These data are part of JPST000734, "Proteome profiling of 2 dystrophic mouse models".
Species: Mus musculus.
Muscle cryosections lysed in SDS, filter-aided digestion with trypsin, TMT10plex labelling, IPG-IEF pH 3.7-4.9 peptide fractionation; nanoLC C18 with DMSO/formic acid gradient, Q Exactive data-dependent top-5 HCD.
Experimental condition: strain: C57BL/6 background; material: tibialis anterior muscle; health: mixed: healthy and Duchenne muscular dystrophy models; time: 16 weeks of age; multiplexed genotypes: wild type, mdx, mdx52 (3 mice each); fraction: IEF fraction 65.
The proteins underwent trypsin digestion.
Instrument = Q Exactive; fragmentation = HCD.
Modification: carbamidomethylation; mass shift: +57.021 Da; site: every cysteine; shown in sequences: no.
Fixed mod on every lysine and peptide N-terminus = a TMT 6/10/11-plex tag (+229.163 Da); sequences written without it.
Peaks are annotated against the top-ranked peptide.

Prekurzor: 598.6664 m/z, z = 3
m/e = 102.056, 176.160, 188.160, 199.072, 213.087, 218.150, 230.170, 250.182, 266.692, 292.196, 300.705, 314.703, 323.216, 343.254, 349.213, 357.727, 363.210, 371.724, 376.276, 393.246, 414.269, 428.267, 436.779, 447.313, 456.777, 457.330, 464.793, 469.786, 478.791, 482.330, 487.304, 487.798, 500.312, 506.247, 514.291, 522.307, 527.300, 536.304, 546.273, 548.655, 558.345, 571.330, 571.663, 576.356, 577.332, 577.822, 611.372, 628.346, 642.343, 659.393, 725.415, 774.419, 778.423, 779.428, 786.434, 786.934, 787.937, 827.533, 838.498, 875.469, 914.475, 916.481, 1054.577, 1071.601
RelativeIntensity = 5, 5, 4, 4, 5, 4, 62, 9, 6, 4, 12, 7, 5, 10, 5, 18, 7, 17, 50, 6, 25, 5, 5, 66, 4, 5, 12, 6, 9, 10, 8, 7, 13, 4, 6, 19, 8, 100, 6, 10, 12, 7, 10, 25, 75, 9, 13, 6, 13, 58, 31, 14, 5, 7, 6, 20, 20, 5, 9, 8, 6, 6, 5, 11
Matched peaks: [(102.056, "immonium E"), (230.170, "tag ion"), (250.182, "b2^2+"), (314.703, "b3^2+"), (343.254, "b1"), (363.210, "b4-NH3^2+"), (371.724, "b4^2+"), (376.276, "y1"), (428.267, "b5^2+"), (447.313, "y2"), (469.786, "b6-H2O^2+"), (478.791, "b6^2+"), (482.330, "b2-NH3"), (527.300, "b7-H2O^2+"), (536.304, "b7^2+"), (558.345, "y3-H2O"), (576.356, "y3"), (577.332, "parent-CH4SO^3+"), (611.372, "b3-NH3"), (659.393, "y4-CH4SO"), (725.415, "b4-NH3"), (774.419, "y5-CH4SO"), (838.498, "b5-NH3"), (875.469, "y6-CH4SO"), (1054.577, "b7-NH3"), (1071.601, "b7")]
Top candidate: LRENLTDM(ox)EAK
Estimated confidence: almost certain
Also possible: none found
Calculated monoisotopic mass: 1792.9759 Da | Mass error: +0.8 ppm | Intensity explained: 66% | Bonds covered: 10 of 10 | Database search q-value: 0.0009 | From protein: CAP-Gly domain-containing linker protein 1 (Clip1, Q922J3) | Species: Mus musculus